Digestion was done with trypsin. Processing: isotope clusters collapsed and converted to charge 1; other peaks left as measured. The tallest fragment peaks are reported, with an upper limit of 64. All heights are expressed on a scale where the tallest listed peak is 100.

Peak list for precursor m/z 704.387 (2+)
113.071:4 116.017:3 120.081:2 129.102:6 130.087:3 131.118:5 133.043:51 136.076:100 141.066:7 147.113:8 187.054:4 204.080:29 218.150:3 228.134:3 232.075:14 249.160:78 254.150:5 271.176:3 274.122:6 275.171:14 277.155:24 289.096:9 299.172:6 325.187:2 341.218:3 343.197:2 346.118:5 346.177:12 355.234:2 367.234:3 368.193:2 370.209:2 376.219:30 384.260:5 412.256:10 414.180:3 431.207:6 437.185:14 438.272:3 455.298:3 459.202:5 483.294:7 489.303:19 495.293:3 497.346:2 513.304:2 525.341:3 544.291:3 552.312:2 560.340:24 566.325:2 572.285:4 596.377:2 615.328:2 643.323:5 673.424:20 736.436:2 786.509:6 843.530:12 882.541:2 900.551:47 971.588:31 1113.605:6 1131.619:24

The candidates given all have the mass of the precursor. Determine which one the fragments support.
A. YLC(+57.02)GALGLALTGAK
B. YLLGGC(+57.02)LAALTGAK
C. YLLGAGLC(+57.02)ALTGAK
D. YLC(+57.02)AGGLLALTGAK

YLC(+57.02)AGGLLALTGAK, candidate D.

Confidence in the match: 99%
Interpreted peaks: 129.102 is y1-H2O, 130.087 is y1-NH3, 133.043 is C(cam) immonium, 136.076 is Y immonium, 147.113 is y1, 204.080 is internal-C(+57.02)A-CO, 218.150 is y2, 228.134 is internal-GGL, 232.075 is internal-C(+57.02)A, 249.160 is a2, 274.122 is internal-LC(+57.02), 275.171 is y3, 277.155 is b2, 289.096 is internal-C(+57.02)AG, 299.172 is internal-AGGL, 341.218 is internal-GGLL, 343.197 is internal-ALTG, 346.118 is internal-C(+57.02)AGG, 355.234 is internal-GLLA, 376.219 is y4, 437.185 is b3, 489.303 is y5, 560.340 is y6, 673.424 is y7, 786.509 is y8, 843.530 is y9, 882.541 is y10-H2O, 900.551 is y10, 971.588 is y11, 1113.605 is y12-H2O, 1131.619 is y12